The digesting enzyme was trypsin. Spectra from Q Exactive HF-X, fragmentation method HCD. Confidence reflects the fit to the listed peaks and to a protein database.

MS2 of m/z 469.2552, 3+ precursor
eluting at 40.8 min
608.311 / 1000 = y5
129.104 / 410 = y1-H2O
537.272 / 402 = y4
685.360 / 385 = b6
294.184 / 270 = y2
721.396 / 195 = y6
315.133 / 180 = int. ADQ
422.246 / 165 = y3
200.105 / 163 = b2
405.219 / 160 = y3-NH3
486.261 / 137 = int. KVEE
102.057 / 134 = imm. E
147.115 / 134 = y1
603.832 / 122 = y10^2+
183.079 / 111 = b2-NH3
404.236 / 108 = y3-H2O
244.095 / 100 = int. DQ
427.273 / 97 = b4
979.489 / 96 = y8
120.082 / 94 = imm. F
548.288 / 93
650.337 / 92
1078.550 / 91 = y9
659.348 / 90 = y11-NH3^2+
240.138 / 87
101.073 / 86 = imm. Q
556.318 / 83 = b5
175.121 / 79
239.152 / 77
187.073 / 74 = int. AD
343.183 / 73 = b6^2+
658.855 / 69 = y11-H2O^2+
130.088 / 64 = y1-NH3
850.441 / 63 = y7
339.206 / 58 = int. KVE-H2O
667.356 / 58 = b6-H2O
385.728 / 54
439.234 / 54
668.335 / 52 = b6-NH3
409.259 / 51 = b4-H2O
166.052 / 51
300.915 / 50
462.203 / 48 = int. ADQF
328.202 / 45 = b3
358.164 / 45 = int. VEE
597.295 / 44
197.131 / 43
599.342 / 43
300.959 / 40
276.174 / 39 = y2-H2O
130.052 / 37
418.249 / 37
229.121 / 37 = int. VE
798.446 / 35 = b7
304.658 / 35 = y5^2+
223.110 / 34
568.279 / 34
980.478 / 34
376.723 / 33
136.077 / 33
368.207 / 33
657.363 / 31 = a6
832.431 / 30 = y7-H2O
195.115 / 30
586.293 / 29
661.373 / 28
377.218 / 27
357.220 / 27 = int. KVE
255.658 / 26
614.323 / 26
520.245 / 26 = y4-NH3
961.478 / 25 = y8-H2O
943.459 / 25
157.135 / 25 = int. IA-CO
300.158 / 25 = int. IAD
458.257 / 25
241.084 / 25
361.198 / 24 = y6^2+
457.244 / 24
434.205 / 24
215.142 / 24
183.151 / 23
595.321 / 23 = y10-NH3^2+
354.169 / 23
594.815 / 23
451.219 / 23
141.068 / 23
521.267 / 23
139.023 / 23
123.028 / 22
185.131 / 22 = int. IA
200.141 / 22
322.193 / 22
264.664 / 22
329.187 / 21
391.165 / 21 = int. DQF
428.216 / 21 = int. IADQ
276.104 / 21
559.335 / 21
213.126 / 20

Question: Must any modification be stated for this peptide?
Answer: Negative.

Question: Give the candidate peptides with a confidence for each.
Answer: AQKVEEIADQFK (0.99)

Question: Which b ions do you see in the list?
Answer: b2, b3, b4, b5, b6 and b7.